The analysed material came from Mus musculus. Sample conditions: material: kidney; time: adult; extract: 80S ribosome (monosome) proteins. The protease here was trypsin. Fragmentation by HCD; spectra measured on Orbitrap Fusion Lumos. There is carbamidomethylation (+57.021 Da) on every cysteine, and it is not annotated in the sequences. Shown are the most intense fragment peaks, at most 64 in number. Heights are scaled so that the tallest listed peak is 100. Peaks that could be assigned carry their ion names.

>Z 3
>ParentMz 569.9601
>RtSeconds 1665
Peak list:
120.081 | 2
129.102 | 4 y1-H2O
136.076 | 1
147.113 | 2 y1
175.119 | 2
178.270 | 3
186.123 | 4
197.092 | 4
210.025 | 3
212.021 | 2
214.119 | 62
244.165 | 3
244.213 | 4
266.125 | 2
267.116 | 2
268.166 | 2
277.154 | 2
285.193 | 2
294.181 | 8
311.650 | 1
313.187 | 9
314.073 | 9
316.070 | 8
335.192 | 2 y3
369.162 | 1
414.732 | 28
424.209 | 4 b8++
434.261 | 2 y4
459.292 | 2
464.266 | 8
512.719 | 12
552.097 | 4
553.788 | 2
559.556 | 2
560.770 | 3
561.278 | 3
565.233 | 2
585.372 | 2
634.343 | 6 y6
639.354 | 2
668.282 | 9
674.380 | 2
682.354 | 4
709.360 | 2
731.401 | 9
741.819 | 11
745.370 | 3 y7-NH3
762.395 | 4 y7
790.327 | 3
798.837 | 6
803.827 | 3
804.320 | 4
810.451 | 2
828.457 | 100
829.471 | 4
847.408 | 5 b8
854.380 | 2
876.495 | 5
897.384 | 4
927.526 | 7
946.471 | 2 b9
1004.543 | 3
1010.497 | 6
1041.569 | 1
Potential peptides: {"SVHHALSDVQAEVSTK": 0.90}
Mods: none | Elemental formula: C72H118N22O26 | Calculated mass: 1706.8588 Da | Matched intensity: 8% | Species: Mus musculus | Stretches of unproven order: S1-D8, A11-E12, S14-T15
Likely interfering peptide: VNVPGSQAQLK [z=2] - b2 214.119, b3 313.187, y4 459.292, y6 674.380, b7 682.354, y7 731.401, y8 828.457, y9 927.526, y10 1041.569